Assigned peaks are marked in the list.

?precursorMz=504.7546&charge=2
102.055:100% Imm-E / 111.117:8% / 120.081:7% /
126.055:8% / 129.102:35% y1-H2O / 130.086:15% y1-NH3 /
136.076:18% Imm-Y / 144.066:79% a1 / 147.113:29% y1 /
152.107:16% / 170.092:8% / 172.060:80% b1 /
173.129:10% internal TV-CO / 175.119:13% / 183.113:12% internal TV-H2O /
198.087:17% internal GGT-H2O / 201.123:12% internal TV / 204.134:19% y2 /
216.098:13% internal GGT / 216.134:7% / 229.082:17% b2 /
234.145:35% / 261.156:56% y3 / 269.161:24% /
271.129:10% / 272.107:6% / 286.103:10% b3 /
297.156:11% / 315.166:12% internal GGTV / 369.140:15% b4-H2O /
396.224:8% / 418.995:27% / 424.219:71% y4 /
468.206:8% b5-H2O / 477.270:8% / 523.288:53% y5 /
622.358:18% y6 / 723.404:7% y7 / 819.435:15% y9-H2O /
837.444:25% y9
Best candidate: (+42.01)-EGGTVVYGGK
Reliability: 99%
Modifications: acetylation on the N-terminus | Error: +2.3 ppm | Backbone bonds with an ion: 9 of 9 | Source protein: Alpha-aminoadipic semialdehyde dehydrogenase (ALDH7A1, P49419) | Location: 391-400 | Protein's organism: Homo sapiens | Neutral mass: 1007.495 Da | Order not shown by the fragments: none

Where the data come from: The specimen is from Homo sapiens. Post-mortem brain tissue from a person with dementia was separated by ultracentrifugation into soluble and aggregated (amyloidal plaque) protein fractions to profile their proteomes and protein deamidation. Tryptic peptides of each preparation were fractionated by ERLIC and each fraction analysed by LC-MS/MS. Recorded for this sample: run type: fraction series; material: post-mortem brain tissue; clinical group: dementia; fraction: ERLIC fraction 09. Peptides were generated by digestion with trypsin. MS2 fragmentation method: HCD.